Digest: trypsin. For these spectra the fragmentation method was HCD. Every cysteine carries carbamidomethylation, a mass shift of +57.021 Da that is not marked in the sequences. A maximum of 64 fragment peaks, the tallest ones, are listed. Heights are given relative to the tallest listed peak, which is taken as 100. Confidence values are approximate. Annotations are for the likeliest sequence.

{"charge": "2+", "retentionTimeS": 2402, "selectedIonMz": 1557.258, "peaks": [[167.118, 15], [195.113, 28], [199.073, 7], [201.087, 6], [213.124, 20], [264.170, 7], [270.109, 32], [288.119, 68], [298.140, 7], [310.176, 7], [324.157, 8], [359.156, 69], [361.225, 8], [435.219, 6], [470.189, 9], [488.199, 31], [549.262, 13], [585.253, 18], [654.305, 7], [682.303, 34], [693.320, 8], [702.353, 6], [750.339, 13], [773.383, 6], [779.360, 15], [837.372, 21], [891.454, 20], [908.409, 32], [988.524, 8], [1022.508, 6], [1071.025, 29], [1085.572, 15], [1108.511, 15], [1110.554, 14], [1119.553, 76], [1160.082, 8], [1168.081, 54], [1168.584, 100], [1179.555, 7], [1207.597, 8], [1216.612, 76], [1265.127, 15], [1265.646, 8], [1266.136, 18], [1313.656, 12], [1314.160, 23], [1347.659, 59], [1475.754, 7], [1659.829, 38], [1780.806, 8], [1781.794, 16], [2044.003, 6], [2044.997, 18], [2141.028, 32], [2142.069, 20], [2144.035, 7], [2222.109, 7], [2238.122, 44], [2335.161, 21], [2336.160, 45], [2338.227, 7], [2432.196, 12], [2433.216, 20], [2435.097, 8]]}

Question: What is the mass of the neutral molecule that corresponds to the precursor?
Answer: It comes to 3112.501 Da, via (m/z − 1.00728) × 2.

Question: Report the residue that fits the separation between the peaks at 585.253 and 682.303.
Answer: The residue matching the gap of 97.050 is proline (P), residue mass 97.053.

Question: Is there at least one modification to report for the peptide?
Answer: Yes, list acetylation on the N-terminus.

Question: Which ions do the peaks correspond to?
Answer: 167.118 (internal-PP-CO) | 195.113 (internal-PP) | 199.073 (b2-H2O) | 201.087 (internal-AE) | 270.109 (b3-H2O) | 288.119 (b3) | 298.140 (internal-AEP) | 324.157 (internal-EPP) | 359.156 (b4) | 435.219 (y4) | 470.189 (b5-H2O) | 488.199 (b5) | 549.262 (y5) | 585.253 (b6) | 682.303 (b7) | 693.320 (y7) | 750.339 (y8) | 773.383 (y17-NH3++) | 779.360 (b8) | 837.372 (y9) | 908.409 (y10) | 1022.508 (y22++) | 1071.025 (y23++) | 1108.511 (y12) | 1110.554 (y24-H2O++) | 1119.553 (y24++) | 1168.081 (y25++) | 1168.584 (y25++ M+1) | 1179.555 (y13) | 1207.597 (y26-H2O++) | 1216.612 (y26++) | 1265.127 (y27++) | 1313.656 (y28++) | 1314.160 (y28++ M+1) | 1347.659 (y15) | 1475.754 (y16) | 1659.829 (y18) | 2044.003 (y22) | 2141.028 (y23) | 2238.122 (y24) | 2335.161 (y25) | 2336.160 (y25 M+1) | 2432.196 (y26) | 2433.216 (y26 M+1)

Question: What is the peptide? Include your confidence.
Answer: [Acetyl]-SSAAEPPPPPPPESAPSKPAASIASGGSNSSNK (confidence 99%)

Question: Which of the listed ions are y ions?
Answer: y4, y5, y7, y8, y9, y10, y12, y13, y15, y16, y18, y22, y23, y24, y25, y26, y27 and y28.

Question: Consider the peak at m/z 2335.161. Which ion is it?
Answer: That peak, m/z 2335.161, is y25: the last 25 residues (PPPPESAPSKPAASIASGGSNSSNK), charge 1+.

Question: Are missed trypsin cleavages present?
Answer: No missed sites.